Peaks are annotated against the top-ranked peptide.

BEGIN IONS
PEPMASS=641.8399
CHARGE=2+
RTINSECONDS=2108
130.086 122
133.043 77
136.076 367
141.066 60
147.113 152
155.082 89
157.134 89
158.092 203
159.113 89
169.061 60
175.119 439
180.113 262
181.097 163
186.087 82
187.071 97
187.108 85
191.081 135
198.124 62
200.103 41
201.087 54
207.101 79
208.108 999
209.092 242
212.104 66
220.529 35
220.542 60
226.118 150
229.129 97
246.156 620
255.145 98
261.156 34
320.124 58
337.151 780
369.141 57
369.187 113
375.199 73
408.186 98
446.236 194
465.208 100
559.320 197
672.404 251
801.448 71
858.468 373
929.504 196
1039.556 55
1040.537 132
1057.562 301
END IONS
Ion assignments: {"175.12": "y1", "246.16": "y2", "375.20": "y3", "446.24": "y4", "559.32": "y5", "672.40": "y6", "801.45": "y7", "858.47": "y8", "929.50": "y9", "1057.56": "y10", "226.12": "b2", "158.09": "y1-17", "229.13": "y2-17", "1039.56": "y10-18", "1040.54": "y10-17", "208.11": "b2-18", "209.09": "b2-17", "337.15": "b3-17", "408.19": "b4-17", "465.21": "b5-17", "198.12": "a2", "169.06": "internal-GE-18", "187.07": "internal-GE", "200.10": "internal-QA", "201.09": "internal-AE"}
Putative peptide: QPQAGELLAEAR
Reliability: 99%
PTMs: none | Formula: C54H91N17O19 | Calculated monoisotopic mass: 1281.6677 Da | Precursor error: -1.9 ppm | Bonds covered: 10 of 11 | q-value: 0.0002 | Neutral mass: 1281.665 Da | Stretches of unproven order: Q1-P2

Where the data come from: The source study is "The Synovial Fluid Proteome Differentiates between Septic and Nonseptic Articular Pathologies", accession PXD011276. The sample under study is from Equus caballus. The protease used was trypsin. Run on Q Exactive.